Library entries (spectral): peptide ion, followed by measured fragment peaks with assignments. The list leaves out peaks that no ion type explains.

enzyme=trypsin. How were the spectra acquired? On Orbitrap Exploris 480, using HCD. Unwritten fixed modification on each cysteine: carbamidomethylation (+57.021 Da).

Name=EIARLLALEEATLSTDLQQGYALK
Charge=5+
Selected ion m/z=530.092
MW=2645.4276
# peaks
1223.623 <14%> "y11"; 1138.644 <17%> "b10"; 1120.639 <13%> "b10-H2O"; 1035.547 <19%> "y9"; 1009.604 <45%> "b9"; 991.596 <20%> "b9-H2O"; 920.519 <14%> "y8"; 880.561 <56%> "b8"; 862.550 <37%> "b8-H2O"; 807.435 <27%> "y7"
790.410 <39%> "y7-NH3"; 767.478 <59%> "b7"; 749.466 <65%> "b7-H2O"; 696.440 <34%> "b6"; 679.375 <75%> "y6"; 678.430 <46%> "b6-H2O"; 662.351 <41%> "y6-NH3"; 655.869 <11%> "b12++"; 569.827 <18%> "b10++"; 565.345 <73%> "b5-H2O"
551.319 <100%> "y5"; 505.309 <14%> "b9++"; 494.298 <22%> "y4"; 452.261 <65%> "b4-H2O"; 443.213 <11%> "int ALEE"; 417.198 <22%> "int LSTD"; 375.237 <15%> "b7-H2O++"; 372.173 <11%> "int LEE"; 331.234 <40%> "y3"; 314.171 <11%> "b3"
304.113 <35%> "int STD"; 292.129 <29%> "int GYA"; 286.103 <25%> "int STD-H2O"; 260.197 <35%> "y2"; 259.092 <27%> "int EE"; 243.134 <29%> "b2"; 242.149 <14%> "int LQ"; 241.082 <16%> "int EE-H2O"; 226.634 <14%> "b4-H2O++"; 217.081 <12%> "int TD"
215.139 <50%> "a2"; 201.123 <26%> "int LS"; 189.087 <12%> "int ST"; 185.128 <22%> "int IA"; 173.128 <11%> "int LS-CO"; 171.076 <21%> "int ST-H2O"; 161.092 <15%> "int ST-CO"; 157.133 <28%> "int IA-CO"; 147.113 <46%> "y1"; 136.076 <27%> "immonium Y"
130.086 <23%> "y1-NH3"; 129.102 <23%> "y1-H2O"
$$$$
Confidence: high, 99%

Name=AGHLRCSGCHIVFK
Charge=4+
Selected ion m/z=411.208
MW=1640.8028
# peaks
999.425 <32%> "b9"; 971.431 <10%> "a9"; 839.398 <9%> "b8"; 688.850 <15%> "y11++"; 568.745 <58%> "b10++"; 524.264 <17%> "y13+++"; 506.333 <26%> "y4"; 505.257 <25%> "y12+++"; 500.214 <22%> "b9++"; 459.569 <30%> "y11+++"
420.199 <9%> "b8++"; 393.699 <15%> "y6-NH3++"; 393.448 <26%> "y13++++"; 393.249 <49%> "y3"; 379.499 <16%> "b10+++"; 379.444 <25%> "y12++++ 13C"; 379.193 <35%> "y12++++"; 322.200 <8%> "y5++"; 294.181 <94%> "y2"; 276.171 <14%> "y2-H2O"
266.125 <24%> "b3"; 248.114 <8%> "b3-H2O"; 147.113 <84%> "y1"; 133.043 <15%> "immonium C(cam)"; 130.086 <75%> "y1-NH3"; 129.102 <100%> "y1-H2O"; 129.066 <17%> "b2"; 120.081 <84%> "immonium F"
$$$$
Confidence: high, 99%

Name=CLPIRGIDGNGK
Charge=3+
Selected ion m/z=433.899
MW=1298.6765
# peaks
929.516 <2%> "y9"; 912.489 <2%> "y9-NH3"; 816.431 <2%> "y8"; 799.407 <3%> "y8-NH3"; 660.330 <2%> "y7"; 652.378 <20%> "int PIRGID"; 570.328 <4%> "y11++"; 537.351 <5%> "int PIRGI"; 513.788 <88%> "y10++"; 505.276 <21%> "y10-NH3++"
504.783 <10%> "y10-H2O++"; 490.225 <4%> "y5"; 473.197 <2%> "y5-NH3"; 465.261 <6%> "y9++"; 408.719 <2%> "y8++"; 375.198 <10%> "y4"; 367.245 <3%> "int PIR"; 358.171 <3%> "y4-NH3"; 342.861 <4%> "y10+++"; 318.177 <2%> "y3"
301.150 <2%> "y3-NH3"; 274.122 <6%> "b2"; 246.127 <100%> "a2"; 211.144 <2%> "int LP"; 204.134 <14%> "y2"; 187.107 <1%> "y2-NH3"; 186.123 <3%> "y2-H2O"; 183.149 <5%> "int LP-CO"; 147.113 <9%> "y1"; 133.043 <19%> "a1"
130.086 <6%> "y1-NH3"; 129.102 <13%> "y1-H2O"
$$$$
Confidence: high, 99%